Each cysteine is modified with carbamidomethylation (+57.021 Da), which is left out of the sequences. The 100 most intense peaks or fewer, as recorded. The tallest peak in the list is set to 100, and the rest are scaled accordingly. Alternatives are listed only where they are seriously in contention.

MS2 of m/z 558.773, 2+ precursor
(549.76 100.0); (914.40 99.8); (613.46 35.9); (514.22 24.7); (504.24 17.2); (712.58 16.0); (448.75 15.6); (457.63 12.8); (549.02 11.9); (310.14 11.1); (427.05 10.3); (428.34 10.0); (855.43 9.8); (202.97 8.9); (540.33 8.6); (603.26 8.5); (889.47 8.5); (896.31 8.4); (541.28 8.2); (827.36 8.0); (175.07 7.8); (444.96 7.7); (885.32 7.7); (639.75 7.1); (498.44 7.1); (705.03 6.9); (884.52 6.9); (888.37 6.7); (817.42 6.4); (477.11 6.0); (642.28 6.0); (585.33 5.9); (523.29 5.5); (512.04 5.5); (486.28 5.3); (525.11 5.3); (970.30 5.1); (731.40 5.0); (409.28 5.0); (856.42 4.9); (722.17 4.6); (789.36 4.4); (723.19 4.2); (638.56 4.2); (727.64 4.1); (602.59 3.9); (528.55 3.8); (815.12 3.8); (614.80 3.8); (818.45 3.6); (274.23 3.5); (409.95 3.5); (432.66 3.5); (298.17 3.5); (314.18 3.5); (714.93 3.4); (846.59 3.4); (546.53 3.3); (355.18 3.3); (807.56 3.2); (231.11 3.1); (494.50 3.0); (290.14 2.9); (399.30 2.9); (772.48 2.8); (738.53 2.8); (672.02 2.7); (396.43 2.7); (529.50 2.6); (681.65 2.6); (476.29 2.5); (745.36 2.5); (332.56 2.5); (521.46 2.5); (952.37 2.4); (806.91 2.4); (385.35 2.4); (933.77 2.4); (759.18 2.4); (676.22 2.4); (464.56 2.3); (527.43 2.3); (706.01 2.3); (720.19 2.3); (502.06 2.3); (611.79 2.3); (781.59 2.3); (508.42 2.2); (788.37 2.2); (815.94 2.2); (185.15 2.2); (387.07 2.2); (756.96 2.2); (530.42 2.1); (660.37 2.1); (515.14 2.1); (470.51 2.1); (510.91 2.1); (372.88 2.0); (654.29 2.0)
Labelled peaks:
310.14  y2 +YK
514.22  y4 +GF
613.46  y5 +V
827.36  y7 +DV
914.40  y8 +S
457.63  y8^2
202.97  b2 +AM
290.14  b3 +S
504.24  b5 +DV
603.26  b6 +V
448.75  y8-H2O^2
387.07  b4-H2O
585.33  b6-H2O
642.28  b7-H2O
789.36  b8-H2O
952.37  b9-H2O
175.07  a2
549.76  parent-H2O^2
515.14  y4 isotope
Call: AMSDVVGFYK, firm
Mods: none
Chemical formula: C51H77N11O15S
Explained intensity: 52%
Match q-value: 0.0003
Protein match: Probable LL-diaminopimelate aminotransferase, chloroplastic (AGD2, Q10MQ2)
Protein's organism: Oryza sativa
Residues whose order the peaks leave open: A1-M2, D4-V5, G7-F8, Y9-K10

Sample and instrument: The biological material was derived from Oryza sativa. Cleavage enzyme: trypsin. Source instrument: LTQ Orbitrap. Fragment masses are of low resolution, good to about 0.5 m/z.